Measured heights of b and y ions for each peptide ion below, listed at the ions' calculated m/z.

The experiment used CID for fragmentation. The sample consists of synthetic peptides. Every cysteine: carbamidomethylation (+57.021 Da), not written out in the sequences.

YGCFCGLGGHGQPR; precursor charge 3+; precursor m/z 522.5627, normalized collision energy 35
[175.119,14] [y1]
[221.092,81] [b2]
[229.130,1] [y4^2]
[272.172,51] [y2]
[297.659,39] [y5^2]
[326.170,28] [y6^2]
[354.680,70] [y7^2]
[381.123,231] [b3]
[400.230,9] [y3]
[411.222,27] [y8^2]
[439.733,205] [y9^2]
[457.252,78] [y4]
[519.749,1] [y10^2]
[528.191,23] [b4]
[555.218,20] [b10^2]
[593.283,1000] [y11^2]
[647.758,12] [b12^2]
[651.332,20] [y6]
[673.298,639] [y12^2]
[688.222,30] [b5]
[696.285,11] [b13^2]
[701.809,819] [y13^2]
[708.354,80] [y7]
[745.243,21] [b6]
[821.438,7] [y8]
[858.327,11] [b7]
[878.459,22] [y9]
[915.349,3] [b8]
[972.370,2] [b9]
[1038.490,3] [y10]
[1185.558,3] [y11]

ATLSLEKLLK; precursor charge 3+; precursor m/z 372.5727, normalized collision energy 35
[147.113,20] [y1]
[173.092,105] [b2]
[187.144,6] [y3^2]
[251.192,2] [y4^2]
[260.197,15] [y2]
[286.176,2] [b3]
[372.219,8] [b7^2]
[372.255,8] [y6^2]
[373.208,3] [b4]
[373.281,3] [y3]
[415.771,44] [y7^2]
[428.761,4] [b8^2]
[472.313,1000] [y8^2]
[485.303,14] [b9^2]
[486.292,2] [b5]
[501.376,14] [y4]
[522.837,167] [y9^2]
[615.335,5] [b6]
[630.419,7] [y5]
[743.430,2] [b7]
[743.503,2] [y6]
[830.535,2] [y7]

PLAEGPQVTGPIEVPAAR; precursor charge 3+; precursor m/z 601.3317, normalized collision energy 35
[175.119,26] [y1]
[207.627,55] [y4^2]
[211.144,136] [b2]
[246.156,10] [y2]
[257.161,14] [y5^2]
[282.181,78] [b3]
[317.193,15] [y3]
[321.682,12] [y6^2]
[378.224,1] [y7^2]
[411.224,177] [b4]
[414.246,1000] [y4]
[426.751,606] [y8^2]
[455.261,35] [y9^2]
[468.245,83] [b5]
[505.785,44] [y10^2]
[513.314,420] [y5]
[555.319,54] [y11^2]
[565.298,95] [b6]
[619.349,6] [y12^2]
[642.357,780] [y6]
[667.875,27] [y13^2]
[693.357,161] [b7]
[696.386,40] [y14^2]
[755.441,142] [y7]
[760.907,40] [y15^2]
[792.425,62] [b8]
[796.426,65] [y16^2]
[852.494,341] [y8]
[893.473,13] [b9]
[909.515,24] [y9]
[950.494,48] [b10]
[1010.563,11] [y10]
[1047.547,1] [b11]
[1109.631,1] [y11]
[1160.631,13] [b12]
[1289.674,2] [b13]
[1388.742,1] [b14]

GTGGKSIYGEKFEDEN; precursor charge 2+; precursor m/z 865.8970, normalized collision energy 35
[262.103,8] [y2]
[273.119,8] [b4]
[377.130,39] [y3]
[401.214,135] [b5]
[411.211,15] [b9^2]
[484.204,9] [y8^2]
[488.246,92] [b6]
[506.173,43] [y4]
[539.780,15] [b11^2]
[601.330,332] [b7]
[613.314,96] [b12^2]
[622.278,27] [y10^2]
[653.241,203] [y5]
[677.836,415] [b13^2]
[729.841,90] [y12^2]
[735.349,996] [b14^2]
[758.352,134] [y13^2]
[764.394,730] [b8]
[781.336,474] [y6]
[786.862,359] [y14^2]
[799.870,1000] [b15^2]
[821.415,173] [b9]
[837.386,90] [y15^2]
[910.379,79] [y7]
[950.458,748] [b10]
[967.400,650] [y8]
[1078.553,403] [b11]
[1130.464,827] [y9]
[1225.621,183] [b12]
[1243.548,184] [y10]
[1330.580,418] [y11]
[1354.664,144] [b13]
[1458.675,17] [y12]
[1469.691,117] [b14]
[1515.696,4] [y13]
[1572.718,5] [y14]
[1598.733,5] [b15]

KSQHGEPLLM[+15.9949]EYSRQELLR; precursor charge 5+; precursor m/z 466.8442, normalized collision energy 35
[144.605,1] [y2^2]
[161.089,1] [b4^3]
[175.119,26] [y1]
[180.096,3] [b5^3]
[201.147,11] [y3^2]
[216.134,4] [b2]
[223.110,7] [b6^3]
[241.130,10] [b4^2]
[265.668,5] [y4^2]
[269.640,6] [b5^2]
[272.168,7] [y6^3]
[288.203,54] [y2]
[293.156,9] [b8^3]
[301.179,8] [y7^3]
[329.698,12] [y5^2]
[330.850,25] [b9^3]
[334.162,20] [b6^2]
[344.193,16] [b3]
[355.533,38] [y8^3]
[382.688,33] [b7^2]
[398.547,38] [y9^3]
[401.287,87] [y3]
[407.748,47] [y6^2]
[439.230,651] [b8^2]
[447.559,559] [y10^3]
[451.264,783] [y7^2]
[477.231,54] [b12^3]
[485.254,64] [y11^3]
[495.772,577] [b9^2]
[506.242,29] [b13^3]
[530.330,49] [y4]
[532.796,244] [y8^2]
[538.273,16] [b5]
[555.299,47] [y13^3]
[558.275,35] [b14^3]
[569.290,124] [b10^2]
[597.317,1000] [y9^2]
[598.314,247] [y14^3]
[617.321,19] [y15^3]
[633.811,299] [b11^2]
[643.976,42] [b16^3]
[658.388,18] [y5]
[663.007,43] [y16^3]
[667.316,24] [b6]
[670.835,303] [y10^2]
[681.670,8] [b17^3]
[715.343,7] [b12^2]
[719.365,6] [b18^3]
[727.377,12] [y11^2]
[764.369,6] [b7]
[783.919,3] [y12^2]
[814.489,2] [y6]
[832.445,1] [y13^2]
[877.453,5] [b8]
[901.521,1] [y7]
[925.477,1] [y15^2]
[965.460,1] [b16^2]
[990.537,1] [b9]
[1064.585,1] [y8]

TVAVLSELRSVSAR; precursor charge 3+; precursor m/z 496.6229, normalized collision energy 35
[175.119,2] [y1]
[201.123,71] [b2]
[216.632,1] [y4^2]
[272.160,23] [b3]
[333.188,12] [y3]
[338.198,5] [y6^2]
[371.229,23] [b4]
[394.741,21] [y7^2]
[432.257,1] [y4]
[459.262,12] [y8^2]
[484.313,18] [b5]
[485.290,41] [b9^2]
[502.778,35] [y9^2]
[519.289,24] [y5]
[528.806,4] [b10^2]
[559.320,132] [y10^2]
[571.345,2] [b6]
[578.340,4] [b11^2]
[608.854,73] [y11^2]
[621.856,21] [b12^2]
[644.373,1000] [y12^2]
[693.907,4] [y13^2]
[700.388,3] [b7]
[813.472,1] [b8]
[969.573,1] [b9]
[1056.605,2] [b10]

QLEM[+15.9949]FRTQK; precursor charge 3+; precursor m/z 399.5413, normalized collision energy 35
[138.089,1] [y2^2]
[147.113,32] [y1]
[188.613,3] [y3^2]
[242.150,36] [b2]
[266.664,123] [y4^2]
[275.171,5] [y2]
[340.198,440] [y5^2]
[371.193,20] [b3]
[376.219,69] [y3]
[411.202,5] [b6^2]
[413.716,645] [y6^2]
[478.237,1000] [y7^2]
[518.228,7] [b4]
[525.755,284] [b8^2]
[534.779,70] [y8^2]
[665.296,1] [b5]
[679.389,2] [y5]
[922.445,1] [b7]

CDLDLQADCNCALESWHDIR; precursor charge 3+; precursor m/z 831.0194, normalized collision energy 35
[270.648,5] [y4^2]
[276.065,79] [b2]
[288.203,115] [y2]
[389.149,121] [b3]
[403.230,27] [y3]
[407.204,17] [y6^2]
[471.725,22] [y7^2]
[504.176,192] [b4]
[528.267,23] [y8^2]
[540.289,50] [y4]
[563.786,16] [y9^2]
[617.260,161] [b5]
[643.801,13] [y10^2]
[700.822,35] [y11^2]
[726.368,32] [y5]
[745.319,160] [b6]
[780.838,201] [y12^2]
[813.400,193] [y6]
[816.356,93] [b7]
[838.351,67] [y13^2]
[873.870,1000] [y14^2]
[931.383,57] [b8]
[937.899,760] [y15^2]
[942.443,61] [y7]
[994.441,566] [y16^2]
[1044.914,27] [b17^2]
[1051.955,725] [y17^2]
[1055.527,36] [y8]
[1091.413,18] [b9]
[1102.427,174] [b18^2]
[1108.497,477] [y18^2]
[1126.564,16] [y9]
[1158.970,15] [b19^2]
[1166.010,13] [y19^2]
[1205.456,5] [b10]
[1286.595,10] [y10]
[1365.487,2] [b11]
[1400.638,11] [y11]
[1436.524,7] [b12]
[1549.608,4] [b13]
[1560.668,5] [y12]
[1678.651,10] [b14]
[1765.683,1] [b15]

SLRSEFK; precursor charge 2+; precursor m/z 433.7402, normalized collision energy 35
[147.113,78] [y1]
[201.123,8] [b2]
[222.632,1] [b4^2]
[255.632,1] [y4^2]
[287.153,3] [b5^2]
[294.181,625] [y2]
[333.682,5] [y5^2]
[357.224,23] [b3]
[360.687,19] [b6^2]
[390.224,21] [y6^2]
[423.224,6] [y3]
[444.257,27] [b4]
[510.256,24] [y4]
[573.299,1000] [b5]
[666.357,31] [y5]
[720.367,347] [b6]
[779.441,1] [y6]

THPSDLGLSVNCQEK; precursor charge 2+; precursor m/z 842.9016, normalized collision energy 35
[239.114,46] [b2]
[276.155,9] [y2]
[336.167,4] [b3]
[404.214,74] [y3]
[411.211,7] [b8^2]
[423.199,11] [b4]
[432.698,3] [y7^2]
[489.240,1] [y8^2]
[504.261,2] [b10^2]
[538.226,57] [b5]
[561.283,4] [b11^2]
[564.245,21] [y4]
[574.292,4] [y10^2]
[641.298,8] [b12^2]
[651.310,89] [b6]
[675.322,25] [y12^2]
[678.288,133] [y5]
[705.328,2] [b13^2]
[708.331,41] [b7]
[723.848,612] [y13^2]
[769.849,38] [b14^2]
[777.356,73] [y6]
[792.378,54] [y14^2]
[821.415,158] [b8]
[864.388,182] [y7]
[908.447,25] [b9]
[977.472,131] [y8]
[1007.516,42] [b10]
[1034.494,210] [y9]
[1121.559,25] [b11]
[1147.578,134] [y10]
[1262.604,64] [y11]
[1281.589,46] [b12]
[1349.637,46] [y12]
[1409.648,30] [b13]
[1446.689,1000] [y13]
[1538.690,35] [b14]

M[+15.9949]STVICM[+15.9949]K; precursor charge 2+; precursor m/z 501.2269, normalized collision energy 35
[147.113,57] [y1]
[235.075,444] [b2]
[284.135,82] [y4^2]
[294.148,81] [y2]
[336.122,89] [b3]
[384.193,110] [y6^2]
[435.191,669] [b4]
[454.179,659] [y3]
[548.275,184] [b5]
[567.263,1000] [y4]
[666.331,520] [y5]
[708.305,45] [b6]
[767.379,598] [y6]
[854.411,148] [y7]
[855.341,226] [b7]

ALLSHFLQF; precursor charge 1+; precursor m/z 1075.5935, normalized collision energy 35
[385.245,16] [b4]
[407.229,19] [y3]
[522.303,137] [b5]
[554.297,48] [y4]
[669.372,688] [b6]
[691.356,179] [y5]
[778.388,135] [y6]
[782.456,780] [b7]
[891.472,121] [y7]
[910.515,1000] [b8]

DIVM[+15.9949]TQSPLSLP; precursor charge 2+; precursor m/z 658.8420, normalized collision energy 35
[229.118,90] [b2]
[229.155,90] [y2]
[316.187,60] [y3]
[328.187,42] [b3]
[429.271,19] [y4]
[475.222,114] [b4]
[526.324,283] [y5]
[576.270,111] [b5]
[613.356,524] [y6]
[704.328,415] [b6]
[741.414,68] [y7]
[791.360,130] [b7]
[842.462,163] [y8]
[888.413,7] [b8]
[989.497,135] [y9]
[1001.497,142] [b9]
[1088.529,239] [b10]
[1088.566,239] [y10]
[1201.613,1000] [b11]
[1201.650,1000] [y11]